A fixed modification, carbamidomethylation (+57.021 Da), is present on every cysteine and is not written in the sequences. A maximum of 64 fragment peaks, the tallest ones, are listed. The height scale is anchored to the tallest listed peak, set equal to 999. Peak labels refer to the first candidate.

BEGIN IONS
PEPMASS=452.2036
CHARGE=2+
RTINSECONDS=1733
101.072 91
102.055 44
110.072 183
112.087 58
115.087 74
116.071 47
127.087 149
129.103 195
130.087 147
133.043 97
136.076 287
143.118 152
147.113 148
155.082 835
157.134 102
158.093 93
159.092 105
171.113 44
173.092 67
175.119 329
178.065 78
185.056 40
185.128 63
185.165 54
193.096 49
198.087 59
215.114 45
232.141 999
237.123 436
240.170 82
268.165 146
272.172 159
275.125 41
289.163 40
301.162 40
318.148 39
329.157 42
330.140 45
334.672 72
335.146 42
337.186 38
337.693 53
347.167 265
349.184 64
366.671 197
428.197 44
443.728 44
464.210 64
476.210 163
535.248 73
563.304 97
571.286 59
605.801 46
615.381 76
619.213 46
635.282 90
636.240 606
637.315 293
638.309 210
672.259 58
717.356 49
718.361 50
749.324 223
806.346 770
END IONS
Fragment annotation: y1+ = 175.119, y2+ = 232.141, y3+ = 347.167, y4+ = 476.210, y5+ = 636.240, y6+ = 749.324, y7+ = 806.346, b2+ = 155.082, b3+ = 268.165, b4+ = 428.197, b6+ = 672.259, y1-NH3+ = 158.093, y2-NH3+ = 215.114, y3-H2O+ = 329.157, y3-NH3+ = 330.140, y5-NH3+ = 619.213, a2+ = 127.087, a3+ = 240.170, int. GI-CO = 143.118, int. GI = 171.113, imm. E = 102.055, imm. R-NH3 = 112.087, imm. C(cam) = 133.043
Candidate: PGICEN(deam)GR (99%)
Elemental formula: C35H58N12O14S
Calculated mass: 902.3916 Da
Bond coverage: 7 of 7

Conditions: The sample was sourced from Homo sapiens. Recorded for this sample: material: colorectal tissue, microdissected cells (FFPE); clinical group: normal mucosa. The protease used was trypsin. The peptide ions were fragmented by HCD.